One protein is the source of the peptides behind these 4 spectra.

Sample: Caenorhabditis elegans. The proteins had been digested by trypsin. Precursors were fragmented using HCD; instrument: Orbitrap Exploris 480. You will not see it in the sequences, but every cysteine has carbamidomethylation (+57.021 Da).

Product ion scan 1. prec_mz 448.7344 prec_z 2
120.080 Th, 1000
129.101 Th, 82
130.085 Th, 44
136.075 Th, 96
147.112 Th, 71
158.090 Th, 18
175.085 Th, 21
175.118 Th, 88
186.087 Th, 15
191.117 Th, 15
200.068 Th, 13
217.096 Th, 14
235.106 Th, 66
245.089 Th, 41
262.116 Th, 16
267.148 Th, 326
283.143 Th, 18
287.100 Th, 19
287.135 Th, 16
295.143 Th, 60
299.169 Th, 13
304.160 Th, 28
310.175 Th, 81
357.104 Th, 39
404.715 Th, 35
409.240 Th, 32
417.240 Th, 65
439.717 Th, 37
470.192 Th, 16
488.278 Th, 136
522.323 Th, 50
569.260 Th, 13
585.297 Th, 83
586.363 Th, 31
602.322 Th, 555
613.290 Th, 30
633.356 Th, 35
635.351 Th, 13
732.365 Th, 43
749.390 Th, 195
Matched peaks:
120.08	Imm-F
158.09	y1-NH3+
175.12	y1+
186.09	int. NA
262.12	int. FN
267.15	a2+
287.14	y2-NH3+
295.14	b2+
299.17	int. NAL
304.16	y2+
417.24	y3+
488.28	y4+
585.30	y5-NH3+
602.32	y5+
732.37	y6-NH3+
749.39	y6+
Best match: FFNALER (99%)

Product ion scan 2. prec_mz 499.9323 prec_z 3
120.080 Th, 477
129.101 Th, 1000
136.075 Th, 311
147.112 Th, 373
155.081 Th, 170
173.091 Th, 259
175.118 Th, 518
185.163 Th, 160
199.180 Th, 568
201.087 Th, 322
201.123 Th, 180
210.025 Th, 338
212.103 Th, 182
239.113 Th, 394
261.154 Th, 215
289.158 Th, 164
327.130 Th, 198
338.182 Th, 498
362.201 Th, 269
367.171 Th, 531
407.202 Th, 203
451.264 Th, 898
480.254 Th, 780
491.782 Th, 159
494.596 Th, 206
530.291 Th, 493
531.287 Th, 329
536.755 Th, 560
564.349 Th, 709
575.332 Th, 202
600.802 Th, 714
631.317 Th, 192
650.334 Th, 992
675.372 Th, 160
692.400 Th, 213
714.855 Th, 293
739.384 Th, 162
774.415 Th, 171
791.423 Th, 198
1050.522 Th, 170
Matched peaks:
136.08	Imm-Y
175.12	y1+
239.11	b2+
289.16	b5++
327.13	int. PND
338.18	y2+
367.17	b3+
451.26	y3+
480.25	b4+
564.35	y4+
Best match: THQLPNDQLLYR (99%)

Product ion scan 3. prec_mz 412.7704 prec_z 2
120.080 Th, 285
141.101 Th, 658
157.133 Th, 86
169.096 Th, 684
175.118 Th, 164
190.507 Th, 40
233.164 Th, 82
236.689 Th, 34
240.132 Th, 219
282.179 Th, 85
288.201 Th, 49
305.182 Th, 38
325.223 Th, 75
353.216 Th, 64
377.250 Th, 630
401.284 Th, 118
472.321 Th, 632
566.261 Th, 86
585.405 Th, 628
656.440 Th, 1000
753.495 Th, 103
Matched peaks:
141.10	a2+
169.10	b2+
175.12	y1+
240.13	b3+
282.18	int. PAI
288.20	y2+
325.22	a4+
353.22	b4+
377.25	y7++
401.28	y3+
472.32	y4+
585.41	y5+
656.44	y6+
753.50	y7+
Best match: APAIALLR (99%)

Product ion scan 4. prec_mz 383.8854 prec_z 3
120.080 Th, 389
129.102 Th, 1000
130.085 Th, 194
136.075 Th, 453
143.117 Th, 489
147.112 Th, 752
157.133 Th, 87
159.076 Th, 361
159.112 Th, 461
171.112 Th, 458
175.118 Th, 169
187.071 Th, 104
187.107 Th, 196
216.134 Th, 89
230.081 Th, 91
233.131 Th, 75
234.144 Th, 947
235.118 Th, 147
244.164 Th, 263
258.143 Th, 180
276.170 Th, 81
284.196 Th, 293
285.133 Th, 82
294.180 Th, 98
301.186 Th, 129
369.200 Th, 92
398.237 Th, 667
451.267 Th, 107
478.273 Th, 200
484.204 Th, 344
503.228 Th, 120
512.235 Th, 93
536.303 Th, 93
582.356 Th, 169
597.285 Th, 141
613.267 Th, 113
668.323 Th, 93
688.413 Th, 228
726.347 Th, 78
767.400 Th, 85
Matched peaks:
120.08	Imm-F
129.10	y1-H2O+
130.09	y1-NH3+
147.11	y1+
159.08	a2+
187.07	b2+
244.16	y2+
478.27	y4+
688.41	y6+
Best match: DAFKPLPHPK (99%)

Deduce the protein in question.
Ubiquitin carboxyl-terminal hydrolase usp-48 (usp-48, G5ECC7).

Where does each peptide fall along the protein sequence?
FFNALER (203-209), DAFKPLPHPK (431-440), APAIALLR (714-721), THQLPNDQLLYR (1190-1201).

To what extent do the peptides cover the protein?
Coverage 3% (37/1264 residues).